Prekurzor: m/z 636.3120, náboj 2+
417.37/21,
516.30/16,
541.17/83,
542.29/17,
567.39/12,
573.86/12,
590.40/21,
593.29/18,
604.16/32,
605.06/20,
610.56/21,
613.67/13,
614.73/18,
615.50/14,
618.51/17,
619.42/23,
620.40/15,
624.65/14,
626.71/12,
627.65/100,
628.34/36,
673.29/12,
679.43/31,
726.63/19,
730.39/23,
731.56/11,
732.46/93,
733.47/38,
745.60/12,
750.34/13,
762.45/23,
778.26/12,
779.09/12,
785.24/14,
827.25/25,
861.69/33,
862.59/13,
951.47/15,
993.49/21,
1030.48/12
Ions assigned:
  417.37 y3 +LER
  516.30 y4 +V
  679.43 y5 +Y
  993.49 y8 +SNI
  593.29 b5
  951.47 b8-17
  627.65 prec-18(2+)
Leading candidate: M(+15.99)MSNIYVLER
Match probability: 70%
Also possible: MM(+15.99)SNIYVLER, probability 15%
Protein: Receptor-type tyrosine-protein phosphatase O (CGI_10004523, K1PXK6) | Protein positions: 96-105

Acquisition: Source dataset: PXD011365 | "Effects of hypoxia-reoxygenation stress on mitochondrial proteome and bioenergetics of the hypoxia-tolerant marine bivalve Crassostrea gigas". The sample comes from Magallana gigas. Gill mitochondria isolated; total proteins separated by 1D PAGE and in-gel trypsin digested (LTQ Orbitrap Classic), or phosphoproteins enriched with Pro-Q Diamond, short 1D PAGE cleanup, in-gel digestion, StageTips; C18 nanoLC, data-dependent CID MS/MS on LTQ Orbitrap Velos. Recorded for this sample: material: gill mitochondria; extract: phosphoprotein-enriched mitochondrial proteins. Peptides were generated by digestion with trypsin. The fragment scans are low resolution (about ±0.5 m/z).